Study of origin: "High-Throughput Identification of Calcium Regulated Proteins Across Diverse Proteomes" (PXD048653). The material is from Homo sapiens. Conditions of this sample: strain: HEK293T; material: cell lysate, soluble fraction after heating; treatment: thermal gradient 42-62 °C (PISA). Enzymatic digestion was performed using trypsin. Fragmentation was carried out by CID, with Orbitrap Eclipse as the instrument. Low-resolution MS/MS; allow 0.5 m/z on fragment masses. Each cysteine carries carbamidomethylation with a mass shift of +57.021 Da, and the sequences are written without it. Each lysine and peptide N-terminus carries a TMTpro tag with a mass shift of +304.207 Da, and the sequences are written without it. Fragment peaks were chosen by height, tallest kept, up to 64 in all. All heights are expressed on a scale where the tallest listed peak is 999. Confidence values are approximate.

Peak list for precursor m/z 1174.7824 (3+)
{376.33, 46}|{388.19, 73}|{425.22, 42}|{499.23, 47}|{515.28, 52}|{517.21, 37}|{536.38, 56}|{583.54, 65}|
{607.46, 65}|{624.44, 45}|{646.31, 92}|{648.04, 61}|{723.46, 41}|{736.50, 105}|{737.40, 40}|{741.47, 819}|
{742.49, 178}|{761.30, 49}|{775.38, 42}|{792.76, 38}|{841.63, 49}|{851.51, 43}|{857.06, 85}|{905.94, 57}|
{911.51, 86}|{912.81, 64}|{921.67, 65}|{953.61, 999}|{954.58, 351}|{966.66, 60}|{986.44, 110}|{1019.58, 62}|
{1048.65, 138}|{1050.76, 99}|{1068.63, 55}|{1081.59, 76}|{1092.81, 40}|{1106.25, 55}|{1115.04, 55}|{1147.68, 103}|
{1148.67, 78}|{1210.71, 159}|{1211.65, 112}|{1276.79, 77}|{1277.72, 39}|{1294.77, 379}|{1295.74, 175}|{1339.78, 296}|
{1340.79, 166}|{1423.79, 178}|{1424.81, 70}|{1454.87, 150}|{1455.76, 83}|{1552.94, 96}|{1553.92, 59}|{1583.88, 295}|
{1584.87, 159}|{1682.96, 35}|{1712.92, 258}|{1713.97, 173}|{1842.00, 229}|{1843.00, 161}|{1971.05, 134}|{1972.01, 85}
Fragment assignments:
| m/z | ion |
|---|---|
| 515.28 | y4 |
| 741.47 | y6 +PE |
| 953.61 | y8 +PD |
| 1068.63 | y9 +D |
| 583.54 | y10(2+) +P |
| 1294.77 | y11 +E |
| 648.04 | y11(2+) |
| 1423.79 | y12 +E |
| 1552.94 | y13 +E |
| 841.63 | y14(2+) +E |
| 905.94 | y15(2+) +E |
| 1092.81 | y18(2+) +DEE |
| 376.33 | b1 +A |
| 536.38 | b2 +C |
| 607.46 | b3 +A |
| 736.50 | b4 +E |
| 851.51 | b5 +D |
| 966.66 | b6 +D |
| 1081.59 | b7 +D |
| 1210.71 | b8 +E |
| 1339.78 | b9 +E |
| 1454.87 | b10 +D |
| 1583.88 | b11 +E |
| 1712.92 | b12 +E |
| 857.06 | b12(2+) |
| 1842.00 | b13 +E |
| 921.67 | b13(2+) |
| 1971.05 | b14 +E |
| 1050.76 | b15(2+) +E |
| 1115.04 | b16(2+) +E |
| 723.46 | y6-H2O |
| 1147.68 | y10-H2O |
| 912.81 | b13-H2O(2+) |
| 1106.25 | b16-H2O(2+) |
| 737.40 | b4 M+1 |
| 742.49 | y6 M+1 |
| 954.58 | y8 M+1 |
| 1148.67 | y10-H2O M+1 |
| 1211.65 | b8 M+1 |
| 1295.74 | y11 M+1 |
| 1340.79 | b9 M+1 |
| 1424.81 | y12 M+1 |
| 1455.76 | b10 M+1 |
| 1553.92 | y13 M+1 |
| 1584.87 | b11 M+1 |
| 1713.97 | b12 M+1 |
| 1843.00 | b13 M+1 |
| 1972.01 | b14 M+1 |
Top candidate: ACAEDDDEEDEEEEEEEPDPDPEMEHV
How sure: very high
Calculated mass: 3521.3215 Da | Explained intensity: 88% | Backbone bonds with an ion: 21 of 26 | Taxon: Homo sapiens | Precursor neutral mass: 3521.325 Da